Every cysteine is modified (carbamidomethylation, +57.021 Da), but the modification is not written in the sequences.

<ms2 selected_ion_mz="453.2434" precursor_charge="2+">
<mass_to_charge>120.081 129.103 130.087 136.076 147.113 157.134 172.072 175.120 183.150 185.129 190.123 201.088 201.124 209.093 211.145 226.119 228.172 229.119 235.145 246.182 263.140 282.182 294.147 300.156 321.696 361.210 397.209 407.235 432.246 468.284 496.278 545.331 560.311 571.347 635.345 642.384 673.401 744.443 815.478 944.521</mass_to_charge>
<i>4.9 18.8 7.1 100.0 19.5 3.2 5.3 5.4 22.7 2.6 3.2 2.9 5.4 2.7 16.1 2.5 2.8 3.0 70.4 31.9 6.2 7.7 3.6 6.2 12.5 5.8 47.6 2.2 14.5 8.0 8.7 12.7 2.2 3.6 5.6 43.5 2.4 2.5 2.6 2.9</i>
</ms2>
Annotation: y1 at 147.113; y1-18 at 129.103; y1-17 at 130.087; y5 at 635.345; b2 at 172.072; y5-64 at 571.347; y2 at 294.147; y3 at 407.235
Best candidate: NGVDLLM(ox)K (0.90)
Molecular formula: C38H68N10O13S
Calculated mass: 904.4688 Da
Precursor error: +3.8 ppm
Bonds covered: 5 of 7
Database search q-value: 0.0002
Stretches of unproven order: N1-G2, D4-L5

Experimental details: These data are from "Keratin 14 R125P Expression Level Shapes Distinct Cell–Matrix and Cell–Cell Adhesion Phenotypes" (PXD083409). Species: Homo sapiens. Conditions of this sample: material: integrin adhesion complexes from keratinocytes; time: 72 h culture; extract: DTBP-crosslinked integrin adhesion complex isolation, in-gel trypsin digestion. The digest was prepared with trypsin. Measured on Q Exactive HF.